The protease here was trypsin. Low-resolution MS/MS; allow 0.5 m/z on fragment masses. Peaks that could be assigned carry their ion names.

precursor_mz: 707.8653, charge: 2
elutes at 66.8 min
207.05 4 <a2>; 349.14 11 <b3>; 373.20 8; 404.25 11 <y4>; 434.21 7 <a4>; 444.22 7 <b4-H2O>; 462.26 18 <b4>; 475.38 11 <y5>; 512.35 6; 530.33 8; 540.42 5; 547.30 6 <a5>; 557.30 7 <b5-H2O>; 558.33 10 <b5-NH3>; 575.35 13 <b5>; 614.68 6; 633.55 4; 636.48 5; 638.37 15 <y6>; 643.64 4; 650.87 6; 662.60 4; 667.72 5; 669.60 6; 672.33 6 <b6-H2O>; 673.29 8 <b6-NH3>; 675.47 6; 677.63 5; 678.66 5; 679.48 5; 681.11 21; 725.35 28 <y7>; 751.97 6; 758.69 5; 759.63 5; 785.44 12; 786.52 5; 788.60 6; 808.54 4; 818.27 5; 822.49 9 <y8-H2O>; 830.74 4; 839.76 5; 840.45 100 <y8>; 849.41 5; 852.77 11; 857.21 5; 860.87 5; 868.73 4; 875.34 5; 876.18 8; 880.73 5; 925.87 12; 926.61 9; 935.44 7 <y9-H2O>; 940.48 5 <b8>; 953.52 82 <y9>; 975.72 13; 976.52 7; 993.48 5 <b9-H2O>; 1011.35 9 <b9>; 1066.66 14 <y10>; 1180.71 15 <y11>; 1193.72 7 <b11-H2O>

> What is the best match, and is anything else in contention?
SFNLLDSYASLGK (0.99)